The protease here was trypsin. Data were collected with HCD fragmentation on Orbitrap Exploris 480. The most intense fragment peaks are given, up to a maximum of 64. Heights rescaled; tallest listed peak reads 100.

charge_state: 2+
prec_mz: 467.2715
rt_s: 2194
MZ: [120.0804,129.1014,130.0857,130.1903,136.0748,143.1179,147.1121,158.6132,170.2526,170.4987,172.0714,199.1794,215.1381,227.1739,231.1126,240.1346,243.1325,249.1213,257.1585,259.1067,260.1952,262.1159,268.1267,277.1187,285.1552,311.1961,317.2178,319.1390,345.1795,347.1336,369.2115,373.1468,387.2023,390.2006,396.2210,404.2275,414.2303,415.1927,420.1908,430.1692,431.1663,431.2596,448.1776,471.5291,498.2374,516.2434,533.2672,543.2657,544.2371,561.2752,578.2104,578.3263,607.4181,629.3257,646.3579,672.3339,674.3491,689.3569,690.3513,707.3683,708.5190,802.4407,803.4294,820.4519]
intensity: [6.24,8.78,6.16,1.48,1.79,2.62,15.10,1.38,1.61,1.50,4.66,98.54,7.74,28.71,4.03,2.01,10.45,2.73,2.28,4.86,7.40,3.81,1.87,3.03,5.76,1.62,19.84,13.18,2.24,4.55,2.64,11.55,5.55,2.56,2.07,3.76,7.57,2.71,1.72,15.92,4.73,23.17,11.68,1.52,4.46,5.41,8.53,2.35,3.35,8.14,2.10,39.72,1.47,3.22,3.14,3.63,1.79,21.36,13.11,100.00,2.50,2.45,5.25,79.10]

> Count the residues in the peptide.
A total of 8 residues.

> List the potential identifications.
ILEFNGLK
Match confidence: 0.99

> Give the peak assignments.
immonium F (120.0804), y1-18 (129.1014), y1-17 (130.0857), y1 (147.1121), int(NG) (172.0714), a2 (199.1794), int(LE-28) (215.1381), b2 (227.1739), int(LE) (243.1325), int(EF-28) (249.1213), int(EF-18) (259.1067), y2 (260.1952), int(FN) (262.1159), int(EF) (277.1187), int(NGL) (285.1552), y3 (317.2178), int(FNG) (319.1390), y6-18(2+) (345.1795), int(LEF) (390.2006), y4-17 (414.2303), y4 (431.2596), int(EFNG) (448.1776), y5 (578.3263), b6 (674.3491), y6-18 (689.3569), y6 (707.3683), y7-18 (802.4407), y7-17 (803.4294), y7 (820.4519)

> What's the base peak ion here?
The identity of the m/z 707.3683 peak is y6: the last 6 residues (EFNGLK), charge 1+.

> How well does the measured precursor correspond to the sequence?
Computed m/z 467.2738, giving -5.0 ppm error.

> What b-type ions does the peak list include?
b2 and b6.

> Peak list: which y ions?
y1, y2, y3, y4, y5, y6 and y7.